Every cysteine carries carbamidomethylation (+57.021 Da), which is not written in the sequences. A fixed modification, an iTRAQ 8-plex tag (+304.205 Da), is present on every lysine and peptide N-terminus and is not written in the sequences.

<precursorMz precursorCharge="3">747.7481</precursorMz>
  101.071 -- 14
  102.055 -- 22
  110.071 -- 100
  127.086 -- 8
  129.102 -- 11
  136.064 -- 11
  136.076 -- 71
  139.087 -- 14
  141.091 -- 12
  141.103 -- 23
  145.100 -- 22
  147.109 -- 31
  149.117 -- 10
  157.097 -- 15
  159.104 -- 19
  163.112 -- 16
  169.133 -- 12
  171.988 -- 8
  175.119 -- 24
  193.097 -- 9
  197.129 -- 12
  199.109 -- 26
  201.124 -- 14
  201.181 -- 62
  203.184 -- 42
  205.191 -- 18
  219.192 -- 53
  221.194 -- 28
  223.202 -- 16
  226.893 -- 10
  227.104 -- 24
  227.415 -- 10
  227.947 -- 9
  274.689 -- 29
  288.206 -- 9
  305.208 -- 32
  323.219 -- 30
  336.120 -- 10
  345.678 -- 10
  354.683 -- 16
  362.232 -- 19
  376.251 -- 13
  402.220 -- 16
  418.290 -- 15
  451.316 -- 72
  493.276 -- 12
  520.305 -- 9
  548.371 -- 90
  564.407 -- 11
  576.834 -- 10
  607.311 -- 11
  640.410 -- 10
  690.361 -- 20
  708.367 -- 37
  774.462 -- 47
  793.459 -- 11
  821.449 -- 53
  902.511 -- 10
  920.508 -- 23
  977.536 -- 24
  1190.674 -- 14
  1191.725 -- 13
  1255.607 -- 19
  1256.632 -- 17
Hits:
1) GMNTLVGYDLVPEPK | 0.99
Chemical formula: C87[13C]14H165N23[15N]2O29S
Calculated monoisotopic mass: 2240.2336 Da
Precursor error: -5.0 ppm
Intensity explained: 38%
Backbone bonds with an ion: 11 of 14
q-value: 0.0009
Observed mass: 2240.222 Da
Residues the ladder does not order: Y8-D9, L10-V11, P12-E13
Fragment assignments: 102.055: immonium E, 136.076: immonium Y, 274.689: y_2(2+), 336.120: internal GYD, 362.232: b_1, 451.316: y_1, 493.276: b_2, 548.371: y_2, 607.311: b_3, 690.361: b_4-H2O, 708.367: b_4, 774.462: y_4, 821.449: b_5, 902.511: b_6-H2O, 920.508: b_6, 977.536: b_7, 1255.607: b_9

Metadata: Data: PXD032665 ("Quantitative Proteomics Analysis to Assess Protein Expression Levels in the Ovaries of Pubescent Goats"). The sample derives from Capra hircus. Sample details: strain: Anhui white goat; material: ovary; itraq mix: prepubertal and pubertal ovaries. The sample was digested using trypsin. The spectra were recorded on Q Exactive HF.